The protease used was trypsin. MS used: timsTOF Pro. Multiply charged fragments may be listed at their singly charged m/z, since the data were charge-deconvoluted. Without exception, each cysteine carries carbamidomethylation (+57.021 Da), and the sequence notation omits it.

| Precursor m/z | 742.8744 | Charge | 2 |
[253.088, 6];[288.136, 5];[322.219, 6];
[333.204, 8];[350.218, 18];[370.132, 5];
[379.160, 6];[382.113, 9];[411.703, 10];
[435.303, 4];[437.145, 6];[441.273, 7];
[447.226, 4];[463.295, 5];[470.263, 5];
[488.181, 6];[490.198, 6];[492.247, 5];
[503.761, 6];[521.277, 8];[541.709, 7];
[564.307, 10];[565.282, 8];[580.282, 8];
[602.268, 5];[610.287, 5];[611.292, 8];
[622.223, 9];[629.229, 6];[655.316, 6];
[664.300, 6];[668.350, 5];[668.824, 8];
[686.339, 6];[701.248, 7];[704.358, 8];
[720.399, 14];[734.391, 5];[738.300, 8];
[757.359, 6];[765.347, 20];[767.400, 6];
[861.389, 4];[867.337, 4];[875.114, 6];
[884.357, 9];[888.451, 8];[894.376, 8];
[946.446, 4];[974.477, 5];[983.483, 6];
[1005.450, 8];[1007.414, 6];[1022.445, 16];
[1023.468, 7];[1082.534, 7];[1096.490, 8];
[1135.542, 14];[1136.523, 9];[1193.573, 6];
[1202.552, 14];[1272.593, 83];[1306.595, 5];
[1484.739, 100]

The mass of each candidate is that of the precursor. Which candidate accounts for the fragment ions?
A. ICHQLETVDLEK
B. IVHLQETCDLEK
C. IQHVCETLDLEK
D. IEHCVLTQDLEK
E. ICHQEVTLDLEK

The answer is B. Looking at matched b and y ions, we get 2 for A, 11 for B, 2 for C, 2 for D and 2 for E.

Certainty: 0.99
What each peak is: 322.219 is a3 | 350.218 is b3 | 463.295 is b4 | 490.198 is internal TCDL | 664.300 is y5 | 686.339 is y11^2 | 720.399 is b6 | 765.347 is y6 | 894.376 is y7 | 1022.445 is y8 | 1096.490 is b9 | 1135.542 is y9 | 1272.593 is y10 | 1484.739 is prec